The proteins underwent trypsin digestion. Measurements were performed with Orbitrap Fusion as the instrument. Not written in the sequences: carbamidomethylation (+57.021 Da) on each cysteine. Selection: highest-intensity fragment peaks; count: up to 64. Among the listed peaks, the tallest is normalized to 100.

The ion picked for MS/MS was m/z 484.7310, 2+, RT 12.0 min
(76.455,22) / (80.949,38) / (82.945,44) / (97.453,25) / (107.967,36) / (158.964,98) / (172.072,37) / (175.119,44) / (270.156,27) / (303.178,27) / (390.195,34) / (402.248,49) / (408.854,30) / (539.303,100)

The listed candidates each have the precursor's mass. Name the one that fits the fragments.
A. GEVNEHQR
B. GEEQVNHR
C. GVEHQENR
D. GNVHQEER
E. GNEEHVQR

Result: E, GNEEHVQR.

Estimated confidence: 0.99
Annotated peaks:
* 172.072 = b2
* 175.119 = y1
* 270.156 = y4²⁺
* 303.178 = y2
* 390.195 = y6-H2O²⁺
* 402.248 = y3
* 539.303 = y4